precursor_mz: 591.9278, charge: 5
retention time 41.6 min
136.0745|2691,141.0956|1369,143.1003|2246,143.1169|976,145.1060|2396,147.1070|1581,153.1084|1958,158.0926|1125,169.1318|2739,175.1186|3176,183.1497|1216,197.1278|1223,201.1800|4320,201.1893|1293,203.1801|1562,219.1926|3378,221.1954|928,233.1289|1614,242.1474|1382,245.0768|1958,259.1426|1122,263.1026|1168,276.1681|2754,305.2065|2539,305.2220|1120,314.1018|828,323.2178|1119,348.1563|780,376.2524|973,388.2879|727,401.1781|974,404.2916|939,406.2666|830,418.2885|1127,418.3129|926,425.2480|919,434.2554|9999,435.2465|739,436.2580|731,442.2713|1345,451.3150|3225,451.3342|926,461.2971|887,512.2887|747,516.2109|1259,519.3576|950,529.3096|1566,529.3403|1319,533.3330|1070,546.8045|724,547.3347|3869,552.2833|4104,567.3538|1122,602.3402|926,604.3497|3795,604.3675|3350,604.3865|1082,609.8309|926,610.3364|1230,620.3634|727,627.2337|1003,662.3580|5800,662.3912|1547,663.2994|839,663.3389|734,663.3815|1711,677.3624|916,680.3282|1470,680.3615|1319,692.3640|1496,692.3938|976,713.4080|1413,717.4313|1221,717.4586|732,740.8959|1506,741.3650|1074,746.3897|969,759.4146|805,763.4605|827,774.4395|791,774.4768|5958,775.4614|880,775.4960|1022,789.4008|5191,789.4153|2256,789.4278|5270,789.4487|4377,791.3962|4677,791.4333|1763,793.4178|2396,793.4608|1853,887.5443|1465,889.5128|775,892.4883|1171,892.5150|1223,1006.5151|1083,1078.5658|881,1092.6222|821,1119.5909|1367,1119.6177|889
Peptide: [iTRAQ8plex]-ELDEPVTLK[iTRAQ8plex]DESVVLQFETR
Estimated confidence: 99%
Theoretical neutral mass: 2954.6062 Da | Precursor mass error: -1.2 ppm | Cleavages seen: 10 of 19 | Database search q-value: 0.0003 | Neutral mass: 2954.603 Da
Fragment annotation: 158.0926 [y1-NH3], 175.1186 [y1], 259.1426 [y2-NH3], 276.1681 [y2], 406.2666 [a1], 434.2554 [b1], 547.3347 [b2], 552.2833 [y4], 662.3580 [b3], 663.2994 [y5-NH3], 680.3282 [y5], 791.3962 [b4], 793.4178 [y6], 892.4883 [y7]

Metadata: The sample derives from Arachis hypogaea. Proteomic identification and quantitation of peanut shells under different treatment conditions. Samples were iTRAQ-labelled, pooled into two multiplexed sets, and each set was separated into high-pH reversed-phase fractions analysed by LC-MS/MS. Experimental condition: run type: fraction series; material: shell; extract: high-pH reversed-phase peptide fraction; itraq channels: mixed treatment conditions. Proteolysis: trypsin. Source instrument: TripleTOF 5600.